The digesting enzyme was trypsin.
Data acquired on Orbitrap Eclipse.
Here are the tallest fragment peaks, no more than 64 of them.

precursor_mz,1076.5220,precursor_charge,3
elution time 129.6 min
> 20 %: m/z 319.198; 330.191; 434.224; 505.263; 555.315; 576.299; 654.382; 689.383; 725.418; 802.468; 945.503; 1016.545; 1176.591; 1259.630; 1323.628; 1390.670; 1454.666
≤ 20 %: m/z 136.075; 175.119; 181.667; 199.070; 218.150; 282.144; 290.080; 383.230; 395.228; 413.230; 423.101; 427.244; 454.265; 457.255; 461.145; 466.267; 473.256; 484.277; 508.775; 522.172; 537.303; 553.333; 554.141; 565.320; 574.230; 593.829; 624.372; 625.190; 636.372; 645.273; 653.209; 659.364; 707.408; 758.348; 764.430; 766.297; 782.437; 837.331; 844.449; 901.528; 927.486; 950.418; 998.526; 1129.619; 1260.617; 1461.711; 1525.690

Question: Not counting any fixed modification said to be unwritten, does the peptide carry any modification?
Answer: Yes, carbamidomethylation on C16, oxidation on M21 and carbamidomethylation on C22.

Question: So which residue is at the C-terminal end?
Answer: Lysine (K).

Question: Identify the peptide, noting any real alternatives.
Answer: TPTIAAVAGYALGGGC[+57.0215]ELAMM[+15.9949]C[+57.0215]DVLIAADTAK
Match confidence: probable, 95%

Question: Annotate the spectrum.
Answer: 136.075 is immonium Y, 218.150 is y(2), 282.144 is b(3)-H2O, 290.080 is C[+57.0215]E internal, 319.198 is y(3), 383.230 is PTIA internal, 395.228 is b(4)-H2O, 423.101 is M[+15.9949]C[+57.0215]D internal, 434.224 is y(4), 454.265 is PTIAA internal, 466.267 is b(5)-H2O, 484.277 is b(5), 505.263 is y(5), 522.172 is M[+15.9949]C[+57.0215]DV internal, 537.303 is b(6)-H2O, 553.333 is PTIAAV internal, 554.141 is MM[+15.9949]C[+57.0215]D internal, 555.315 is b(6), 576.299 is y(6), 636.372 is b(7)-H2O, 654.382 is b(7), 689.383 is y(7), 707.408 is b(8)-H2O, 725.418 is b(8), 764.430 is b(9)-H2O, 782.437 is b(9), 802.468 is y(8), 901.528 is y(9), 927.486 is b(10)-H2O, 945.503 is b(10), 998.526 is b(11)-H2O, 1016.545 is b(11), 1129.619 is b(12), 1176.591 is y(11), 1259.630 is y(12)-CH4SO, 1323.628 is y(12), 1390.670 is y(13)-CH4SO, 1454.666 is y(13), 1461.711 is y(14)-CH4SO, 1525.690 is y(14)

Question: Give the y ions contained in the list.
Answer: y2, y3, y4, y5, y6, y7, y8, y9, y11, y12, y13 and y14.